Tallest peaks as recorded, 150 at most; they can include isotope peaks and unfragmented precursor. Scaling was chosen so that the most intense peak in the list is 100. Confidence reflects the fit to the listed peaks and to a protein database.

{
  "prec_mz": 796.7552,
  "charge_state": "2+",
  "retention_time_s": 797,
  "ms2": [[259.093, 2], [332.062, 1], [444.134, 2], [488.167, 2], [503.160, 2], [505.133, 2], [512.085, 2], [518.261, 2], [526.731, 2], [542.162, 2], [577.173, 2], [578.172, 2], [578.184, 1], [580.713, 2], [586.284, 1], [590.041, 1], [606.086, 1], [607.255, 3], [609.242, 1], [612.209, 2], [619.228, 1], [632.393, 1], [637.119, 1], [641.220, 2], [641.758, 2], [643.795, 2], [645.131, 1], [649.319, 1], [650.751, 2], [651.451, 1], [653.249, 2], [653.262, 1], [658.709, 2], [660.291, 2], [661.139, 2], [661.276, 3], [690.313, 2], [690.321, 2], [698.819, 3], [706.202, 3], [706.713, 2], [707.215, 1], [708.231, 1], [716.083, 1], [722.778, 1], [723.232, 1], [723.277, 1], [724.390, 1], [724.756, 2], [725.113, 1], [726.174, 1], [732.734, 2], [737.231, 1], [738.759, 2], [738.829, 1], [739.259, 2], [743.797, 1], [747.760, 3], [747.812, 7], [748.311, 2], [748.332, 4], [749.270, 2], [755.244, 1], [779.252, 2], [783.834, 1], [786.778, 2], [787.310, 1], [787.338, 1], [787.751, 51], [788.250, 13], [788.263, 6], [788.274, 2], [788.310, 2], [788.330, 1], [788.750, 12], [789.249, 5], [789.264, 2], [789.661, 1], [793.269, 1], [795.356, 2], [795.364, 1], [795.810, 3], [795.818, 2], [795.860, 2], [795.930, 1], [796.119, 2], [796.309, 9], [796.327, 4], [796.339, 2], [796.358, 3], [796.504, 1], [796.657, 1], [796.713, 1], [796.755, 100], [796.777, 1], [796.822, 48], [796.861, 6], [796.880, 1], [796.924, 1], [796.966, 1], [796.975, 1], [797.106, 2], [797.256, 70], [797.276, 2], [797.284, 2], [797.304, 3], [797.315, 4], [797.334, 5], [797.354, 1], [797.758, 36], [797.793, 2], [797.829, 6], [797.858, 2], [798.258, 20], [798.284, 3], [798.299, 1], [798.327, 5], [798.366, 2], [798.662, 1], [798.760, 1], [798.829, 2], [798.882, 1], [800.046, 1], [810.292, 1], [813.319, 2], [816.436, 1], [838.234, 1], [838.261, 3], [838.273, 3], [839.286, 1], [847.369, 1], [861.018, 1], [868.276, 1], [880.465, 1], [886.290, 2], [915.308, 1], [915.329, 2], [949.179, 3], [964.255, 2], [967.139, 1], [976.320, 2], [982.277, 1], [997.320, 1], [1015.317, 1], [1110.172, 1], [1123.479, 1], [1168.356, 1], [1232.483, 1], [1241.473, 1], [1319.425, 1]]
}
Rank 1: EEEDDHMEY[+79.9663]C[+57.0215]R (prob. 0.99)
Modified residues: phosphorylation on Y9 and carbamidomethylation on C10
Error: +0.1 ppm
Explained intensity: 30%
Organism: Homo sapiens
Observed mass: 1591.496 Da
Fragment annotation: precursor++ 796.755 | precursor-H2O++ 787.751 | precursor-H2O++ iso1 788.250 | y5 838.261 | precursor-H3PO4++ 747.760 | b4 503.160 | b2 259.093 | y9-H2O++ 658.709 | y6++ 488.167 | b7 886.290 | y3 578.184 | y10-H2O++ 723.232 | b6 755.244 | b8-H2O 997.320 | b6-H2O 737.231 | b7-H2O 868.276 | b8 1015.317

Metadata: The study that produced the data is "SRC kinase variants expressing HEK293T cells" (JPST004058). Organism(s): Homo sapiens. Recorded for this sample: strain: HEK293T; material: cell lysate; extract: TiO2 phosphopeptide enrichment. Protease used: trypsin.